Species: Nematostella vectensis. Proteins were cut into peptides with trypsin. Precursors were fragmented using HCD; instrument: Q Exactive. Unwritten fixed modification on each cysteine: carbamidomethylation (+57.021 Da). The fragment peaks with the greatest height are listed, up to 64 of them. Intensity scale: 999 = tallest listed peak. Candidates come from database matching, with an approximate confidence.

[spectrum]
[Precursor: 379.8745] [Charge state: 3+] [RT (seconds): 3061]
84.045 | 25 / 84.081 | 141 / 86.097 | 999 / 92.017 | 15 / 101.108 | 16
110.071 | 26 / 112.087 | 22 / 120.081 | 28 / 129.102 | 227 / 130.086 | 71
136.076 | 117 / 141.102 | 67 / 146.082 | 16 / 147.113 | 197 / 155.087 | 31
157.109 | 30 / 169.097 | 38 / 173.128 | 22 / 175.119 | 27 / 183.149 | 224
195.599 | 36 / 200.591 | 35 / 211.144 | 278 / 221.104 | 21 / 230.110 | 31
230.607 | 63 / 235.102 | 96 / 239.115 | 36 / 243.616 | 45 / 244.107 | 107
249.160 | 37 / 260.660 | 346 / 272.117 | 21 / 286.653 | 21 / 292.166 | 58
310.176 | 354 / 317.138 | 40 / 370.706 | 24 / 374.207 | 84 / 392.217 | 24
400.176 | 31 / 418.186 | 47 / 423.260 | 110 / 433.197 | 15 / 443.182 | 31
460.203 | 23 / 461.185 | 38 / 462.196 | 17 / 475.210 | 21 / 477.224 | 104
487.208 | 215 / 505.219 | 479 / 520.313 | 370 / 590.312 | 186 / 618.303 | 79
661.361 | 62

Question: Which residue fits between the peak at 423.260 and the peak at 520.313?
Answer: Taking the difference yields 97.053, in agreement with proline (P), residue mass 97.053.

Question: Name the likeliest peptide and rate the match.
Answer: RCTSIPLYK
Probability: 0.99

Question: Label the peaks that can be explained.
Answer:
Imm-K-NH3 84.081
Imm-L/I 86.097
Imm-K 101.108
Imm-R-NH3 112.087
y1-H2O 129.102
y1-NH3 130.086
Imm-Y 136.076
y1 147.113
int(IP-CO) 183.149
b3-H2O(2+) 200.591
int(IP) 211.144
b4-H2O(2+) 244.107
y4(2+) 260.660
y2-H2O 292.166
y2 310.176
b2 317.138
int(PLY) 374.207
b3-H2O 400.176
b3 418.186
y3 423.260
a4 477.224
b4-H2O 487.208
b4 505.219
y4 520.313
a5 590.312
b5 618.303

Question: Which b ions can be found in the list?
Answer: b2, b3, b4 and b5.

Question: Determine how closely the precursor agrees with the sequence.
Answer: The error is +0.4 ppm relative to the theoretical m/z of 379.8743.

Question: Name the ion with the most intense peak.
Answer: What appears at m/z 86.097 is Imm-L/I, namely the immonium ion of leucine or isoleucine.